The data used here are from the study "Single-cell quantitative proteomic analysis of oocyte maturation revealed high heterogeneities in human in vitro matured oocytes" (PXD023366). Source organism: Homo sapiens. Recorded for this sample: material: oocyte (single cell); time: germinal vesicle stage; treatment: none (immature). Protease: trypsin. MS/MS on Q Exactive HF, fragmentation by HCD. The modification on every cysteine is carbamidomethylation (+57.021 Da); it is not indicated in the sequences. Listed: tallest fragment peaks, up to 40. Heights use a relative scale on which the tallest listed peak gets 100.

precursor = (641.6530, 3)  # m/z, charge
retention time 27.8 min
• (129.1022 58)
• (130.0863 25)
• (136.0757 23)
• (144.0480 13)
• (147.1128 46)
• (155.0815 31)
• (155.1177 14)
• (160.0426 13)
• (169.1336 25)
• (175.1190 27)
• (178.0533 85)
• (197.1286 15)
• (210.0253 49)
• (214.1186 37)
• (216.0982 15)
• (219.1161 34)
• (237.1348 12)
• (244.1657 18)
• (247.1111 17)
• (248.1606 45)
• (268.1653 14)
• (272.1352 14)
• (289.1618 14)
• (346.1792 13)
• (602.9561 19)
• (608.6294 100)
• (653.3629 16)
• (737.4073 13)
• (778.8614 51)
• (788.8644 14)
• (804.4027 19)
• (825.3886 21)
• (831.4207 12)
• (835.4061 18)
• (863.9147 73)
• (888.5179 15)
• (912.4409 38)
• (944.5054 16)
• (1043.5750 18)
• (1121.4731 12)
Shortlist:
1) VPGISQAVQQDSATAAETK with a sodium ion in place of a proton (+21.982 Da); the site is not settled - about even, 40%
Annotated peaks: 129.10 y1-H2O | 130.09 y1-NH3 | 147.11 y1 | 169.13 a2 | 197.13 b2 | 248.16 y2 | 268.17 PGI internal | 608.63 y18+++ | 653.36 b7 | 778.86 y15++ | 835.41 y16++ | 863.91 y17++ | 912.44 y18++